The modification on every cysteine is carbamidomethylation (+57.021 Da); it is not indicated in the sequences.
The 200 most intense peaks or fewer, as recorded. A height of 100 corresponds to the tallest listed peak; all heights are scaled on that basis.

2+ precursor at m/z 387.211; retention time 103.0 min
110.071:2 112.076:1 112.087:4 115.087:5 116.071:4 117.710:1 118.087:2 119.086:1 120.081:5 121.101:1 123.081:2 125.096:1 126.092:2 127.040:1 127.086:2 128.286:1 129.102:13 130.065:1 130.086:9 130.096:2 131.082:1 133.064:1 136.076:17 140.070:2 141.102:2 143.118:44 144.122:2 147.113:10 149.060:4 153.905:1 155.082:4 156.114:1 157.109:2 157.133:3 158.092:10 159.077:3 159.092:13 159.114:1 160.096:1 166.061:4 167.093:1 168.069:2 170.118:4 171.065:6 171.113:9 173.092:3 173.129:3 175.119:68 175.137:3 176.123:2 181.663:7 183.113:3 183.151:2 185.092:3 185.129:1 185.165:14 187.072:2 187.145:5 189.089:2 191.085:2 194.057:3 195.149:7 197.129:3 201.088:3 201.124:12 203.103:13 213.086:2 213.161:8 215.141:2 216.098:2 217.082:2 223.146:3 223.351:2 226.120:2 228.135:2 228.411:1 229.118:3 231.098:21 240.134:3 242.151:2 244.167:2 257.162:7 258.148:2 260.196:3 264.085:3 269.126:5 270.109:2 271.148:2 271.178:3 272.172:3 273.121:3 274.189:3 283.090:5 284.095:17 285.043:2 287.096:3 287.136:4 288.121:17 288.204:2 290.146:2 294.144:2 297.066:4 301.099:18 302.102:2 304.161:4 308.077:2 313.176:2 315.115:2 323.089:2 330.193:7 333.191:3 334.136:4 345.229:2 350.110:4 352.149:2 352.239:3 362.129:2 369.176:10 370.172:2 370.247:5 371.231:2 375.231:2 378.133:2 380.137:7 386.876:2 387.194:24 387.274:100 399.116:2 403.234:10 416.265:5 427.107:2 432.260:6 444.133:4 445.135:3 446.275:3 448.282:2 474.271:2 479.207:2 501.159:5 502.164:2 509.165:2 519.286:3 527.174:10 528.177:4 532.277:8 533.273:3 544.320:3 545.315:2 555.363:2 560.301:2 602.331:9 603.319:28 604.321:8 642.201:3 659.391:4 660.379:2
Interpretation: GLAEVER (confident, 98%)
PTMs: none
Elemental formula: C32H56N10O12
Matched intensity: 23%
Backbone bonds with an ion: 5 of 6
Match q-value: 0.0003
Protein match: NAD-specific glutamate dehydrogenase (gdh, O53203)
Fragment ions: 112.09 -> R-NH3 immonium | 143.12 -> a2 | 144.12 -> a2 iso1 | 157.11 -> y1-H2O | 158.09 -> y1-NH3 | 171.11 -> b2 | 175.12 -> y1 | 176.12 -> y1 iso1 | 242.15 -> b3 | 287.14 -> y2-NH3 | 304.16 -> y2 | 403.23 -> y3 | 532.28 -> y4 | 603.32 -> y5 | 604.32 -> y5 iso1
Likely interfering peptide: GIGAEVAR, 2+, precursor 386.72. Ions: 228.14 -> b3 | 345.23 -> y3 | 474.27 -> y4 | 602.33 -> y6

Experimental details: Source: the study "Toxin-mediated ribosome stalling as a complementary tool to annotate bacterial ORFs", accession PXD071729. Sample from Mycobacterium tuberculosis H37Rv. Peptides were produced with trypsin as the protease. Acquired on Orbitrap Eclipse.